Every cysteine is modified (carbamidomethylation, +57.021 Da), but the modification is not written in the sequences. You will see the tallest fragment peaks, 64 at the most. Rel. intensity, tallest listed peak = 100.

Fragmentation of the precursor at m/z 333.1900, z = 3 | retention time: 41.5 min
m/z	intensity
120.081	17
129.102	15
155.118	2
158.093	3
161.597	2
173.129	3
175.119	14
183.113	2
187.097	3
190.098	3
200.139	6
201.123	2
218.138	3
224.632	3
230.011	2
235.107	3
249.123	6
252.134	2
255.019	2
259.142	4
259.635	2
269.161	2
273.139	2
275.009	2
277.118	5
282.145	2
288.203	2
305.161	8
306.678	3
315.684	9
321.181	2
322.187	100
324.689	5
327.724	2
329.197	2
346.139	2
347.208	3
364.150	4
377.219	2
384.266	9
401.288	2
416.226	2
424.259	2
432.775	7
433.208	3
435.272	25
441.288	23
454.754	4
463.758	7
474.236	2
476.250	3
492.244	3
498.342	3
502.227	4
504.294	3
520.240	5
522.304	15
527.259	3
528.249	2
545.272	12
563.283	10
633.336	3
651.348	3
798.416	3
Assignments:
F immonium: 120.081
y1-NH3: 158.093
y2++: 161.597
int SL-CO: 173.129
y1: 175.119
b2-NH3: 183.113
b2: 200.139
int SL: 201.123
y3++: 218.138
int FE-CO: 249.123
b5-H2O++: 273.139
int FE: 277.118
b5++: 282.145
y2-NH3: 305.161
y2: 322.187
b3-H2O: 329.197
int FES-H2O: 346.139
b3: 347.208
int FES: 364.150
y3: 435.272
y7-H2O++: 454.754
y7++: 463.758
b4: 476.250
int KFES: 492.244
y4-H2O: 504.294
y4: 522.304
b5-H2O: 545.272
b5: 563.283
y5-H2O: 633.336
y5: 651.348
y6: 798.416
Top hit: AKFESLFR
Certainty: 0.90
PTMs: none; Elemental formula: C47H72N12O12; Bond coverage: 7 of 7; Protein's organism: Homo sapiens

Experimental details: Species: Homo sapiens. Protein digestion was performed with trypsin. For these spectra the fragmentation method was HCD.